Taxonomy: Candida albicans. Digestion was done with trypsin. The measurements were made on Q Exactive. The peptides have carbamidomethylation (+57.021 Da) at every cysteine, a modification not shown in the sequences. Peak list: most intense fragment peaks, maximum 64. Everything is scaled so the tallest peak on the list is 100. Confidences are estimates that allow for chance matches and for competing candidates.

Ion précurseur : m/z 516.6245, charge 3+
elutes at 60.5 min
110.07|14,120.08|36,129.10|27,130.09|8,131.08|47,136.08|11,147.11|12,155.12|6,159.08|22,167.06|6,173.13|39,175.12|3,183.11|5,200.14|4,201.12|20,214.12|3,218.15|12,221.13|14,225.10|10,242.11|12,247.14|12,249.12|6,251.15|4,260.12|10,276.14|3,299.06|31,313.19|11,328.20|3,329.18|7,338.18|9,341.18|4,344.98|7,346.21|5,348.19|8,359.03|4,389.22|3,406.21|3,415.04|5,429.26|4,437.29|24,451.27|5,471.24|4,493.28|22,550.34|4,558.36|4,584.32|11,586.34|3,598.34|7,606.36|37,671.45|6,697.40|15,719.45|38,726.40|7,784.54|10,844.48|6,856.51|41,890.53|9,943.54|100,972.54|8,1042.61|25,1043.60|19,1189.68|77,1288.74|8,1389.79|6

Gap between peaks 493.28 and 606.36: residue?
The observed gap, 113.08, agrees with the residue mass of leucine or isoleucine (L/I), 113.08.

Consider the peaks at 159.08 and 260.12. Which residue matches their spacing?
Peak-to-peak difference 101.04; matches threonine (T), residue mass 101.05.

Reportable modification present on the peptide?
Negative.

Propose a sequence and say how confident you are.
SATVFVSHLLFQAK
Posterior probability: 0.99

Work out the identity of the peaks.
immonium H = 110.07 | immonium F = 120.08 | y1-H2O = 129.10 | y1-NH3 = 130.09 | a2 = 131.08 | y1 = 147.11 | b2 = 159.08 | y2-H2O = 200.14 | y2-NH3 = 201.12 | y2 = 218.15 | internal-SH = 225.10 | b3-H2O = 242.11 | y4(2+) = 247.14 | internal-HL = 251.15 | b3 = 260.12 | internal-FQ = 276.14 | y3-H2O = 328.20 | y3-NH3 = 329.18 | internal-SHL = 338.18 | b4-H2O = 341.18 | y3 = 346.21 | internal-TVF = 348.19 | internal-LFQ = 389.22 | b8-H2O(2+) = 406.21 | internal-SHLL = 451.27 | internal-FVSH = 471.24 | y4 = 493.28 | y10-H2O(2+) = 586.34 | y5 = 606.36 | y6 = 719.45 | y7 = 856.51 | y8 = 943.54 | y9 = 1042.61 | y10 = 1189.68 | y11 = 1288.74 | y12 = 1389.79